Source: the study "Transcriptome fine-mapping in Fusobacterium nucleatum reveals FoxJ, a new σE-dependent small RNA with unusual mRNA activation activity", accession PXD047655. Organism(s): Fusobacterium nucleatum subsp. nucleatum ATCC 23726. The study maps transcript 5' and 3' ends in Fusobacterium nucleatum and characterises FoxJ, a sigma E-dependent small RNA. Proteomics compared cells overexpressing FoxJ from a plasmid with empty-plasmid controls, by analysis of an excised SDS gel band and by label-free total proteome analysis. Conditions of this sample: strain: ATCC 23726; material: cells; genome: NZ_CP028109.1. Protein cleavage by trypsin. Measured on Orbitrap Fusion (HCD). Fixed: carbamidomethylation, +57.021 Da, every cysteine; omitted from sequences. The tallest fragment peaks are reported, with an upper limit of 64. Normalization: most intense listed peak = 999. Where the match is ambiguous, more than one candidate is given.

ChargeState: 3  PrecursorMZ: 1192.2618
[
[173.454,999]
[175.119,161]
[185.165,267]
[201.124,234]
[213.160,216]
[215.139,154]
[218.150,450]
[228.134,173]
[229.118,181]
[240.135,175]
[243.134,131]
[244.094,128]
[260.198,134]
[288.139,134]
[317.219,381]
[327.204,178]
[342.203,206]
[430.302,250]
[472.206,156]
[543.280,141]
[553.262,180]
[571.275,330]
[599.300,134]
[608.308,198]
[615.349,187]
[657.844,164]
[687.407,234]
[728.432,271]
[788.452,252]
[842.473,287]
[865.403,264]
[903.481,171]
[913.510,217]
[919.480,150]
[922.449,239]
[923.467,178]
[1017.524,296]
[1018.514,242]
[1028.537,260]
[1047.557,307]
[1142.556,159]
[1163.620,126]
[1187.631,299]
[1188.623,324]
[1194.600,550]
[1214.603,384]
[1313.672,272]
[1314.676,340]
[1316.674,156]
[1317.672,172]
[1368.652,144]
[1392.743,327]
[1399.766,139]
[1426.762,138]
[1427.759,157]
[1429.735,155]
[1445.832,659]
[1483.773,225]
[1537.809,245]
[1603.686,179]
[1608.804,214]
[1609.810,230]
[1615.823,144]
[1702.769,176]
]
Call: VTNKGTINANGEVIGM[+15.9949]VVEDNSEGLNDTGAEIVAK
Confidence: good, 90%
Mods: oxidation on M16 | Chemical formula: C148H248N42O58S | Monoisotopic mass: 3573.7468 Da | Precursor error: +4.7 ppm | Explained intensity: 21% | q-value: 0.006 | From protein: Outer membrane autotransporter barrel domain protein (HMPREF0397_1639, D5REK4) | Organism: Fusobacterium nucleatum | Observed mass: 3573.764 Da | Order not fixed by the main ion series: V1-T2, N3-M16, V17-S22, G24-L25, G29-E31, A34-K35
Matched peaks: 201.124 b2, 218.150 y2, 317.219 y3, 342.203 int(EVI), 430.302 y4, 687.407 y7, 788.452 y8, 903.481 y9, 1017.524 y10, 1187.631 y12, 1316.674 y13, 1317.672 y13 M+1, 1615.823 b16